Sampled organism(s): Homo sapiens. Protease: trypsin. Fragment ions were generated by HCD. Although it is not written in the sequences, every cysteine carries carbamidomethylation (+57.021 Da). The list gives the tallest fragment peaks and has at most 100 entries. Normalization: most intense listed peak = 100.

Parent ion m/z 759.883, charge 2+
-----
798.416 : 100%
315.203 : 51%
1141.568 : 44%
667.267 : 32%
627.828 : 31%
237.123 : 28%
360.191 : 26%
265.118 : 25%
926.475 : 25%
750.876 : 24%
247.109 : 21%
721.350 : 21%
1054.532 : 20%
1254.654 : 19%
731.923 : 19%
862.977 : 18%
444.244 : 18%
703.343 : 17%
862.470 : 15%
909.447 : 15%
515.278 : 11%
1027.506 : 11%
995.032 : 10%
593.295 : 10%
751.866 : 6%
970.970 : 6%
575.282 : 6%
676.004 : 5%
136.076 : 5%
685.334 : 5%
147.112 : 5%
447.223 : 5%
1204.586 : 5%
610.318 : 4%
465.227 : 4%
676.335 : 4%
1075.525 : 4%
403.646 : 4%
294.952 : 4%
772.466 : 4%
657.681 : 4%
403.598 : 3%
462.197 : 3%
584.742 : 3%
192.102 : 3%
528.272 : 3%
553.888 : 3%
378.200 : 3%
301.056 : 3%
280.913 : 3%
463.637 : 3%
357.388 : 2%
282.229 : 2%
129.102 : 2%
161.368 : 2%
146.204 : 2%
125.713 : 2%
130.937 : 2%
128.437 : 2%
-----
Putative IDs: {"YTLSQQPWAQ(deam)PAK": "99%"}
Chemical formula: C70H103N17O21 | Intensity explained: 74% | Species: Homo sapiens | Precursor neutral mass: 1517.751 Da | Order not fixed by the main ion series: Y1-T2, P7-W8, P11-A12
Peaks accounted for: 798.416 -> y7+; 315.203 -> y3+; 1141.568 -> y10+; 627.828 -> y11++; 237.123 -> a2+; 360.191 -> b3-H2O+; 265.118 -> b2+; 926.475 -> y8+; 750.876 -> prec-H2O++; 247.109 -> b2-H2O+; 721.350 -> b6+; 1054.532 -> y9+; 1254.654 -> y11+; 444.244 -> y4+; 703.343 -> b6-H2O+; 909.447 -> y8-NH3+; 515.278 -> y5+; 593.295 -> b5+; 575.282 -> b5-H2O+; 136.076 -> imm Y; 147.112 -> y1+; 447.223 -> b4-H2O+; 1204.586 -> b10+; 465.227 -> b4+; 1075.525 -> b9+; 378.200 -> b3+; 129.102 -> y1-H2O+